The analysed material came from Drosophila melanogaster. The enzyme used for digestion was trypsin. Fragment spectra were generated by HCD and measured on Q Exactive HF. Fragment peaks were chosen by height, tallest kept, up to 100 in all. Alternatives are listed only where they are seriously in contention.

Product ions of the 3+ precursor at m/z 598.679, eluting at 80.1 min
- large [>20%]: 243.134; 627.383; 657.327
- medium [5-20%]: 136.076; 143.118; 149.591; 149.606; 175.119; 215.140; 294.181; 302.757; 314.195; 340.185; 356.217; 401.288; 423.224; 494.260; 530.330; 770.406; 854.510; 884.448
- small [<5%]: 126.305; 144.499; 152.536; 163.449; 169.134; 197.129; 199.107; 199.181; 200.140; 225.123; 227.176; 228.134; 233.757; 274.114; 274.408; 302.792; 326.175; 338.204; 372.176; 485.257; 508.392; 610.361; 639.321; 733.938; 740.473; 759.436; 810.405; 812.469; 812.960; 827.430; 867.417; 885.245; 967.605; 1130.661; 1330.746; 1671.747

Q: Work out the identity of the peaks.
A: 175.119 (y1); 401.288 (y3); 530.330 (y4); 627.383 (y5); 314.195 (y5++); 740.473 (y6); 854.510 (y7); 967.605 (y8); 1130.661 (y9); 1330.746 (y11); 812.469 (y14++); 827.430 (b8); 610.361 (y5-NH3); 143.118 (a2); 169.134 (int PV-CO); 197.129 (int PV); 199.181 (int LI-CO); 200.140 (int LN-CO); 215.140 (int EL-CO); 225.123 (int EL-H2O); 227.176 (int LI); 228.134 (int LN); 243.134 (int EL); 294.181 (int PPV); 340.185 (int IPE); 356.217 (int ELI); 423.224 (int PPVE); 494.260 (int PPVEA); 657.327 (int PPVEAY); 136.076 (imm(Y))

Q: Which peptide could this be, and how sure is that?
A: GLPPVEAYLNIPELIR (0.99)

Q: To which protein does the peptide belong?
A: Pyruvate carboxylase (Pcb, Q0E9E2), residues 91 to 106.

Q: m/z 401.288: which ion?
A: You are looking at y3 at m/z 401.288, which corresponds to the last 3 residues (LIR), charge 1+.

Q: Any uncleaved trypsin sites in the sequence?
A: Count: 0.

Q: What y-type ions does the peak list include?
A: y1, y3, y4, y5, y6, y7, y8, y9, y11 and y14.